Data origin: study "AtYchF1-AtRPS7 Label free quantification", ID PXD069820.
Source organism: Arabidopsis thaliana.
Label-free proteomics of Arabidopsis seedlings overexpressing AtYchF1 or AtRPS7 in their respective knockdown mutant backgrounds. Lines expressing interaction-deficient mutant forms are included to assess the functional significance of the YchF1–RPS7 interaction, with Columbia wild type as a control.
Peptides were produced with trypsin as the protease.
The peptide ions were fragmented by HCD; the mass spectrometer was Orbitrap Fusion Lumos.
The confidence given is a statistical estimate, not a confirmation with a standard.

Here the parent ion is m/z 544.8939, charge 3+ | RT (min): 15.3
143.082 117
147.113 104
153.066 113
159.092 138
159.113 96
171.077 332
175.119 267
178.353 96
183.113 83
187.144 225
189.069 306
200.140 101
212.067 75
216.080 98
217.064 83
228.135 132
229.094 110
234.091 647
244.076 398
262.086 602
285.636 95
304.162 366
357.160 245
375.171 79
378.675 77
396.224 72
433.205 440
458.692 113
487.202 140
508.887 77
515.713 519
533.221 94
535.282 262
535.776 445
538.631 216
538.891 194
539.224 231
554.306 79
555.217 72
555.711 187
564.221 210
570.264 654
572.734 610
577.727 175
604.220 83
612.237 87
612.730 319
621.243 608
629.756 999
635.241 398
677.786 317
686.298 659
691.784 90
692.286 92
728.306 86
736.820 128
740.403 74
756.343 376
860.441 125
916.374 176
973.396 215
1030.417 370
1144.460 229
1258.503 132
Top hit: C(+57.02)TINNGGC(+57.02)WHEER
Reliability: confident
Modified residues: carbamidomethylation on C1 and carbamidomethylation on C8 | Chemical formula: C65H97N23O23S2 | Calculated mass: 1631.6569 Da | Precursor error: +1.8 ppm | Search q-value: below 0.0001 | Measured neutral mass: 1631.660 Da | Stretches of unproven order: none
Peak identities:
175.119: y1
304.162: y2
433.205: y3
570.264: y4
285.636: y4^2+
756.343: y5
378.675: y5^2+
916.374: y6
458.692: y6^2+
973.396: y7
487.202: y7^2+
1030.417: y8
515.713: y8^2+
1144.460: y9
572.734: y9^2+
1258.503: y10
629.756: y10^2+
686.298: y11^2+
736.820: y12^2+
262.086: b2
375.171: b3
564.221: y9-NH3^2+
621.243: y10-NH3^2+
677.786: y11-NH3^2+
728.306: y12-NH3^2+
244.076: b2-H2O
357.160: b3-H2O
234.091: a2
538.891: parent-H2O^3+
200.140: internal IN-CO
228.135: internal IN
229.094: internal NN
159.092: immonium W
539.224: parent-H2O^3+ M+1